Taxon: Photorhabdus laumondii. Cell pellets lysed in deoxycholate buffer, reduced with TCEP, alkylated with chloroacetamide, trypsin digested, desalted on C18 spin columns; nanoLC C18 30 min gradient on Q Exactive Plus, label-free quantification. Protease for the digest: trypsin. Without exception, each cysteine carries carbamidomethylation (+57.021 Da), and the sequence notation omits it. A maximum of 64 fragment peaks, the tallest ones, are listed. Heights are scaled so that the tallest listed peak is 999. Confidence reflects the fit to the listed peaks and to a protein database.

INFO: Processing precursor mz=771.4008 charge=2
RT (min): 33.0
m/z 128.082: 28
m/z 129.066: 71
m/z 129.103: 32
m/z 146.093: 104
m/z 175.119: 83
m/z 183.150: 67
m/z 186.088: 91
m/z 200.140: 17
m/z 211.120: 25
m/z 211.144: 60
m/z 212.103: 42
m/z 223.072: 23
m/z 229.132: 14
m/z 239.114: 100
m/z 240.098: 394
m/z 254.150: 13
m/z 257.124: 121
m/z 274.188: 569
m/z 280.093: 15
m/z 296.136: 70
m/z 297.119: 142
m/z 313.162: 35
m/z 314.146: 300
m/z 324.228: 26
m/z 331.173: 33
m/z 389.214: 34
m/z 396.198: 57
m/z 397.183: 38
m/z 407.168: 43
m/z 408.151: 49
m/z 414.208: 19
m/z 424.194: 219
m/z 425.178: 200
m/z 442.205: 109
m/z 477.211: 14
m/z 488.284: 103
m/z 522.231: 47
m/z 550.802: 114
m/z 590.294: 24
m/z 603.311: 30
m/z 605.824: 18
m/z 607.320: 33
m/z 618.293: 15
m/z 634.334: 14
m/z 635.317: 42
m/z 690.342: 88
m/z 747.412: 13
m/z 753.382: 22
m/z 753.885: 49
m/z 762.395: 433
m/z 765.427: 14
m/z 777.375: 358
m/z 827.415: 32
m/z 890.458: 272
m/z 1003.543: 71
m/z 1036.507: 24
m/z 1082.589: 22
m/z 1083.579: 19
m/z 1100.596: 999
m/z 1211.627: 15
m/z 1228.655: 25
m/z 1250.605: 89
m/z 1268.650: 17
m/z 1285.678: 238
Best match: QQGQPLLSSDVDVR (0.99)
Mods: none | Chemical formula: C64H108N20O24 | Calculated monoisotopic mass: 1540.7845 Da | Mass error: +1.6 ppm | Backbone bonds with an ion: 12 of 13 | From protein: Type VI secretion system ATPase TssH (tssH, A0A6L9JWV4) | Protein's organism: Photorhabdus laumondii | Measured neutral mass: 1540.787 Da | Stretches of unproven order: none
Peak assignments:
y10	1100.596
y2	274.188
precursor-H2O²⁺	762.395
b2-NH3	240.098
y7	777.375
b3	314.146
y8	890.458
y12	1285.678
b4-H2O	424.194
b4-NH3	425.178
b3-NH3	297.119
b2	257.124
y10²⁺	550.802
b4	442.205
y4	488.284
b2-H2O	239.114
int(QG)	186.088
b12-H2O	1250.605
y6	690.342
y1	175.119
y9	1003.543
b3-H2O	296.136
int(PL-CO)	183.150
int(PL)	211.144
b5-NH3	522.231
b6-NH3	635.317
y3	389.214
y5	603.311
int(PLL)	324.228
y11	1228.655
b10-H2O	1036.507
y10-H2O	1082.589
a4	414.208
y10-NH3	1083.579
y11-H2O²⁺	605.824
y11-NH3	1211.627
a2	229.132
b7	765.427
b6-H2O	634.334
b7-H2O	747.412